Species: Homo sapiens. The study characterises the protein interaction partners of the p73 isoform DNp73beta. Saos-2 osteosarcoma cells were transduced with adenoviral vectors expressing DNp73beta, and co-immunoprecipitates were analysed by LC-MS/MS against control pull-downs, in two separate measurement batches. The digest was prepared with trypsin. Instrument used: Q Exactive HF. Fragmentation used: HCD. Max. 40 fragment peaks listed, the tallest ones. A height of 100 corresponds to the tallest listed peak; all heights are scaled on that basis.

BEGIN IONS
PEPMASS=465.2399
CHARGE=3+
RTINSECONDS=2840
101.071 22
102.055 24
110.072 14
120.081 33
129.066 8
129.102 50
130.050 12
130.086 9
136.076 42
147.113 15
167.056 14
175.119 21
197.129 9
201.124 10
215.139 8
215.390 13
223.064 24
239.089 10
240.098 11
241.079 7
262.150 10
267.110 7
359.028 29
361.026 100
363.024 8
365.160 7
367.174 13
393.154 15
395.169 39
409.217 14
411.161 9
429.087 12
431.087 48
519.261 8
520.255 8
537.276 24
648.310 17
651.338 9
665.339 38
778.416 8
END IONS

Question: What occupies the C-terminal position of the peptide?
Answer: R = arginine.

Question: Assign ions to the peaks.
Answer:
175.119: y1+ +R
262.150: y2+ +S
409.217: y3+ +F
537.276: y4+ +Q
665.339: y5+ +Q
778.416: y6+ +L
519.261: y4-H2O+
520.255: y4-NH3+
648.310: y5-NH3+
101.071: immonium Q
102.055: immonium E
120.081: immonium F

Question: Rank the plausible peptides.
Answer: LGESQTLQQFSR
Probability correct: 0.99

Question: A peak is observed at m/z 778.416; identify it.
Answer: At m/z 778.416 the ion is y6+, which denotes the last 6 residues (LQQFSR), charge 1+.